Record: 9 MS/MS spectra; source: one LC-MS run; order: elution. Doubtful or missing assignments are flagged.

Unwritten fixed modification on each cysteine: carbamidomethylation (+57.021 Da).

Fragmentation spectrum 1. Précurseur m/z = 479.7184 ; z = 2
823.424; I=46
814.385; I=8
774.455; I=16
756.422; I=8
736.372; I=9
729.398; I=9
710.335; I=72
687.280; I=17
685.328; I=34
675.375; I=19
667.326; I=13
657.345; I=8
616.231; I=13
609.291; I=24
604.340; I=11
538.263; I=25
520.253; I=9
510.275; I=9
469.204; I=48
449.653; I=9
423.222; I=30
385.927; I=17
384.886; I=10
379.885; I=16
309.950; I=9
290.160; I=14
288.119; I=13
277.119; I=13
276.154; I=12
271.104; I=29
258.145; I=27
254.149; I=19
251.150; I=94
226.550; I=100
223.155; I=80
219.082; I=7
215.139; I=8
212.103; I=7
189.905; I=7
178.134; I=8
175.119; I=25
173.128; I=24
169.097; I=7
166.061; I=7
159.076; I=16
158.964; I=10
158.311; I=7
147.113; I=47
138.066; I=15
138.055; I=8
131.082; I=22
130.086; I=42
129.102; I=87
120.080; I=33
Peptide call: ASLAM[Oxidation]PTHD
Probability: 0.90
Close rivals: n/a
Modified residues: oxidation on M5
Formula: C39H63N11O15S
Share of listed intensity explained: 13%
Bonds covered: 5 of 8
Ion assignments: 271.104 y2, 469.204 y4, 616.231 y5, 687.280 y6, 159.076 b2, 254.149 b3-H2O, 131.082 a2

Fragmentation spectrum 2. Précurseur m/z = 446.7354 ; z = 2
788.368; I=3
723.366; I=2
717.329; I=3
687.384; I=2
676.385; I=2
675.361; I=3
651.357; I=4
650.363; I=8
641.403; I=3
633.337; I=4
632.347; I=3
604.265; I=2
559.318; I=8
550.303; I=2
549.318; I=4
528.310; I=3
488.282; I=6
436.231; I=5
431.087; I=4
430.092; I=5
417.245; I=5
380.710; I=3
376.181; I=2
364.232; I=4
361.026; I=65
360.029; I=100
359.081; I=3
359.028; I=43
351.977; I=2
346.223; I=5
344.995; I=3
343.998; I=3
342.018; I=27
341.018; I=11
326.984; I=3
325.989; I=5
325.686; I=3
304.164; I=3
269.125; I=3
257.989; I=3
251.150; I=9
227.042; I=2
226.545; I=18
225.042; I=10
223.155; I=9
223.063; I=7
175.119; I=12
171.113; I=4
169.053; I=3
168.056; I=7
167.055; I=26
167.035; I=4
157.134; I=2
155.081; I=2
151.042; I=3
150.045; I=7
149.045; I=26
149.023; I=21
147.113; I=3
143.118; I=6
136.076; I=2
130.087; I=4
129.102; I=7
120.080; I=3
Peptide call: GGQTINFR
Probability: 0.90
Close rivals: n/a
Modified residues: none
Formula: C38H61N13O12
Share of listed intensity explained: 8%
Bonds covered: 4 of 7
Ion assignments: 175.119 y1, 436.231 y3, 549.318 y4, 650.363 y5, 325.686 y5(2+), 632.347 y5-H2O, 633.337 y5-NH3, 380.710 y6-H2O(2+), 120.080 imm. F

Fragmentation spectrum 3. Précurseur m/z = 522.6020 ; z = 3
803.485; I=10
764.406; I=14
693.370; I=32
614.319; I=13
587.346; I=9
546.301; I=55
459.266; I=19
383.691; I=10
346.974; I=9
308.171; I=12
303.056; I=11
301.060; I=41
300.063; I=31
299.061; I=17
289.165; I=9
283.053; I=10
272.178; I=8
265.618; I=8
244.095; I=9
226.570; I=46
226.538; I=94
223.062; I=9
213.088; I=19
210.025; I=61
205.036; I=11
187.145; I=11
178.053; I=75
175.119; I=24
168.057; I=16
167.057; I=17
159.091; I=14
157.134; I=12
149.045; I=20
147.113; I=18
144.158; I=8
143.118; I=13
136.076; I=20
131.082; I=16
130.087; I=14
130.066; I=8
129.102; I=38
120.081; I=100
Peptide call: DKDAIATSAFSGLNR
Probability: 0.99
Close rivals: n/a
Modified residues: none
Formula: C66H108N20O24
Share of listed intensity explained: 27%
Bonds covered: 7 of 14
Ion assignments: 175.119 y1, 289.165 y2, 459.266 y4, 546.301 y5, 693.370 y6, 764.406 y7, 614.319 b6, 120.081 imm. F

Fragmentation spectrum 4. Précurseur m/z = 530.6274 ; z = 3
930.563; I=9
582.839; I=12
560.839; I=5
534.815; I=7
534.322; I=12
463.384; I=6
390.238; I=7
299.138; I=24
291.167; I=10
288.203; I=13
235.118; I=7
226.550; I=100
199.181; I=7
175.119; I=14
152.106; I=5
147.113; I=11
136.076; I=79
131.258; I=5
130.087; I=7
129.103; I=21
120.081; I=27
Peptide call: YYVPHNLSLIVSGK
Probability: 0.90
Close rivals: n/a
Modified residues: none
Formula: C75H116N18O20
Share of listed intensity explained: 51%
Bonds covered: 6 of 13
Ion assignments: 147.113 y1, 291.167 y3, 390.238 y4, 930.563 y9, 534.322 y10(2+), 582.839 y11(2+), 129.103 y1-H2O, 130.087 y1-NH3, 299.138 a2, 235.118 int. PH, 136.076 imm. Y

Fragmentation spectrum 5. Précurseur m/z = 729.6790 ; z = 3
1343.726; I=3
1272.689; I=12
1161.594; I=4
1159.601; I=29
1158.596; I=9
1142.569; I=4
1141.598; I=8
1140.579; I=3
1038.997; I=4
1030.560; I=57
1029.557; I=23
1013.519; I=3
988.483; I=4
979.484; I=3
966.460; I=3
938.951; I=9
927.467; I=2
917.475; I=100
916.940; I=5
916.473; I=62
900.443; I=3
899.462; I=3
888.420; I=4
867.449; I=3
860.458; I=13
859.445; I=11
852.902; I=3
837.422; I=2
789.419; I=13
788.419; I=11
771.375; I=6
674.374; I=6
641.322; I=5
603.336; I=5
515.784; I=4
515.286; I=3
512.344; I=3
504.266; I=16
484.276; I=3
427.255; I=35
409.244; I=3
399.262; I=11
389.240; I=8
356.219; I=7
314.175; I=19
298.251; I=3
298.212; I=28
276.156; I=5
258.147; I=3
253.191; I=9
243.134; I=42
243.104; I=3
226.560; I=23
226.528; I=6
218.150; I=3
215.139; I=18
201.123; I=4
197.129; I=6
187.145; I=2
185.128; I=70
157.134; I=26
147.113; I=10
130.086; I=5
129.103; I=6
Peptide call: DGDNILFTHEGGVDIGDVDAK
Probability: 0.60
Close rivals: n/a
Ion assignments: 147.113 y1, 218.150 y2, 988.483 y10, 129.103 y1-H2O, 130.086 y1-NH3, 201.123 y2-NH3, 771.375 y15-H2O(2+)
Probable co-eluting peptide: LALEIGANAVDLEK (2+), giving 185.128 b2, 276.156 y2, 298.212 b3, 389.240 y3, 427.255 b4, 504.266 y4, 603.336 y5, 674.374 y6, 788.419 y7, 916.473 y9, 1029.557 y10, 1158.596 y11

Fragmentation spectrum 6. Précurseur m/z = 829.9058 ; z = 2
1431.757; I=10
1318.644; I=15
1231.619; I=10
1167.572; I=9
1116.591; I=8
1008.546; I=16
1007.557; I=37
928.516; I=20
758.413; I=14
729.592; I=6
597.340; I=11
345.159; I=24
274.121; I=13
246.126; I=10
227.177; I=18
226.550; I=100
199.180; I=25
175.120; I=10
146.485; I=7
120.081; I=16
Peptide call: CLAFCPELAPPEVR
Probability: 0.90
Close rivals: n/a
Modified residues: only the fixed ones
Formula: C73H115N19O21S2
Share of listed intensity explained: 35%
Bonds covered: 6 of 13
Ion assignments: 175.120 y1, 597.340 y5, 1007.557 y9, 1167.572 y10, 274.121 b2, 345.159 b3, 246.126 a2, 120.081 imm. F

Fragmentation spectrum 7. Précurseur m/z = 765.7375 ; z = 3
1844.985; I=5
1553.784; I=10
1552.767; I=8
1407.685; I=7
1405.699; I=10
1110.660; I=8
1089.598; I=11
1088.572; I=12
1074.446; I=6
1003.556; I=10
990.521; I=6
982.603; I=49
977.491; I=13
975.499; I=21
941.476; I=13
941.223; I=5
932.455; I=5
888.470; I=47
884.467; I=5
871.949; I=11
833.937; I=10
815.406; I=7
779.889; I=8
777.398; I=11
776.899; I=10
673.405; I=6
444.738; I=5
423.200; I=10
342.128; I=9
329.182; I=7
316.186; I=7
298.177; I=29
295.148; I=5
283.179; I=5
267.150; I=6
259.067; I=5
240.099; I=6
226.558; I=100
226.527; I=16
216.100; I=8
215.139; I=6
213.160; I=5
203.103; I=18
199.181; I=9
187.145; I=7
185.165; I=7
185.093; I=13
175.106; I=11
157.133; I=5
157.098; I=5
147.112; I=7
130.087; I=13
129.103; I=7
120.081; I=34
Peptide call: TTLVNTLFSTELSPPKNYNR
Probability: 0.90
Close rivals: n/a
Modified residues: none
Formula: C102H163N27O33
Share of listed intensity explained: 38%
Bonds covered: 7 of 19
Ion assignments: 888.470 y7, 444.738 y7(2+), 975.499 y8, 1088.572 y9, 1405.699 y12, 1552.767 y13, 776.899 y13(2+), 990.521 y17(2+), 203.103 b2, 316.186 b3, 932.455 y16-NH3(2+), 185.093 b2-H2O, 298.177 b3-H2O, 175.106 a2, 329.182 int. NTL, 120.081 imm. F, 777.398 y13(2+) 13C

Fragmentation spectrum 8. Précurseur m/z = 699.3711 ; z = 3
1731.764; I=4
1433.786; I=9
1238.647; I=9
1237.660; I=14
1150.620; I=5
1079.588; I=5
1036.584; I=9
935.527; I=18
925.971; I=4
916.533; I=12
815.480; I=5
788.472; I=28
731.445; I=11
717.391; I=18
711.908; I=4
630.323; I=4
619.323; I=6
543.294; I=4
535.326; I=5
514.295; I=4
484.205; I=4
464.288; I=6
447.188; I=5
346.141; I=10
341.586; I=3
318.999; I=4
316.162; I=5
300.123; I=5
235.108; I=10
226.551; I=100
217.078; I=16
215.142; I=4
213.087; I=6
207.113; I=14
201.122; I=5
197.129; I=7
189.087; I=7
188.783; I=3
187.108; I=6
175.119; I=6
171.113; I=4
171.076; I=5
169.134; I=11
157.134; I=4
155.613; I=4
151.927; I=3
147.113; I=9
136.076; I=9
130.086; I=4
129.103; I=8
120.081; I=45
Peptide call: TDVSFIPVSAYTGLNLKDR
Probability: 0.90
Close rivals: n/a
Modified residues: none
Formula: C94H150N24O30
Share of listed intensity explained: 32%
Bonds covered: 8 of 18
Ion assignments: 175.119 y1, 815.480 y7, 916.533 y8, 1079.588 y9, 1150.620 y10, 1237.660 y11, 619.323 y11(2+), 1433.786 y13, 717.391 y13(2+), 217.078 b2, 514.295 y4-NH3, 189.087 a2, 120.081 imm. F, 136.076 imm. Y
Probable co-eluting peptide: FSETFGPVAFAVK (2+), giving 147.113 y1, 235.108 b2, 464.288 y4, 535.326 y5, 731.445 y7, 788.472 y8, 1036.584 y10

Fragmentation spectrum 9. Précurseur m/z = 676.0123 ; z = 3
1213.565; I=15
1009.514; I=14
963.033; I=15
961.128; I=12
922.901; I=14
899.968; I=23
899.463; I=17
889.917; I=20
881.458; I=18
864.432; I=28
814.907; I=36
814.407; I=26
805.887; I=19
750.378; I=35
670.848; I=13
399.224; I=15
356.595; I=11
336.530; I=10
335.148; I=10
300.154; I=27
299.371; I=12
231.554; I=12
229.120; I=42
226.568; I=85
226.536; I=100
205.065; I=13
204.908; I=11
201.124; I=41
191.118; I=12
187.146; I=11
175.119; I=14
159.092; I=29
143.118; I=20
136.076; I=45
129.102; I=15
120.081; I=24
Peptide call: DIAVQCLEAVLPRPECR
Probability: 0.90
Close rivals: n/a
Modified residues: only the fixed ones
Formula: C85H144N26O27S2
Share of listed intensity explained: 33%
Bonds covered: 7 of 16
Ion assignments: 175.119 y1, 335.148 y2, 814.407 y6, 750.378 y12(2+), 899.463 y15(2+), 229.120 b2, 300.154 b3, 399.224 b4, 1009.514 y8-NH3, 805.887 y13-NH3(2+), 201.124 a2, 899.968 y15(2+) 13C

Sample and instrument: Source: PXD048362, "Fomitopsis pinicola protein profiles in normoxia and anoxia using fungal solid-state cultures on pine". The sample under study is from Fomitopsis pinicola. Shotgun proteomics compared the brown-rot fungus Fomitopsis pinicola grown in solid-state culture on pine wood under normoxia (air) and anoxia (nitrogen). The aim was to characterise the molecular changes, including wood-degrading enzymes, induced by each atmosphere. Proteins run briefly into SDS-PAGE, excised as a single band, trypsin digested; peptides analysed by LC-MS/MS on an Orbitrap (Q-Exactive HF / Exploris 480). The protease here was trypsin. Acquisition instrument: Orbitrap Exploris 480.